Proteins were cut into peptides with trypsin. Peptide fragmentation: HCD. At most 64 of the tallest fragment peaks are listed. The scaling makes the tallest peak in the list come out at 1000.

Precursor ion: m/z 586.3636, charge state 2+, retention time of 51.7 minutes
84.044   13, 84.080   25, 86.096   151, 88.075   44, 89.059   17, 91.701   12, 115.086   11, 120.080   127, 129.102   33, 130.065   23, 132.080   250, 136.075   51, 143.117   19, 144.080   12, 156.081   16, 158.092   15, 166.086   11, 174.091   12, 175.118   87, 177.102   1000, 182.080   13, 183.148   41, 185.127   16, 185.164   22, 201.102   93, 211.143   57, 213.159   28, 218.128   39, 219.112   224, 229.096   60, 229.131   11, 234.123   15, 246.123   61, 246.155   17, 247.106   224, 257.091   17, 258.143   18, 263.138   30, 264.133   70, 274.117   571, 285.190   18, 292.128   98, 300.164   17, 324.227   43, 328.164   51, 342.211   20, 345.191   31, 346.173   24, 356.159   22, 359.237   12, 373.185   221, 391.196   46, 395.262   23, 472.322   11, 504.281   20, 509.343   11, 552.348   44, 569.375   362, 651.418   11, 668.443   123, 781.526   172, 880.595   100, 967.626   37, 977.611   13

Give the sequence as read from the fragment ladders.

Neutral precursor mass: 1170.713 Da, from m/z 586.3636 at charge 2+.

y series, C-terminal end first, starting from the mass of water plus a proton (19.018):
y1 175.118: +156.100 = R
y2 246.155: +71.037 = A
y3 359.237: +113.082 = L/I
y4 472.322: +113.085 = L/I
y5 569.375: +97.053 = P
y6 668.443: +99.068 = V
y7 781.526: +113.083 = L/I
y8 880.595: +99.069 = V
y9 967.626: +87.031 = S
Subtract the last y ion from the whole peptide (MH+): 204.09 = F with the terminal +57.02

b series (read from the N-terminus; start 1.007, a proton):
b2 292.128: +291.121 = maybe Q + Y; order not shown
b3 391.196: +99.068 = V
b4 504.281: +113.085 = L/I

The spectrum matches (cam)-FSVLVPLLAR, whose calculated mass is 1170.712 Da. The ladders do not distinguish L from I.

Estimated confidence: fairly high
Fragment assignments: {"86.096": "imm. L/I", "120.080": "imm. F", "158.092": "y1-NH3+", "175.118": "y1+", "177.102": "a1+", "183.148": "PL-CO internal", "185.127": "LA internal", "185.164": "VL-CO internal", "211.143": "PL internal", "213.159": "VL internal", "229.131": "y2-NH3+", "246.155": "y2+", "264.133": "a2+", "274.117": "b2-H2O+", "285.190": "y5++", "292.128": "b2+", "324.227": "PLL internal", "342.211": "y3-NH3+", "359.237": "y3+", "373.185": "b3-H2O+", "391.196": "b3+", "395.262": "PLLA internal", "472.322": "y4+", "504.281": "b4+", "552.348": "y5-NH3+", "569.375": "y5+", "651.418": "y6-NH3+", "668.443": "y6+", "781.526": "y7+", "880.595": "y8+", "967.626": "y9+"}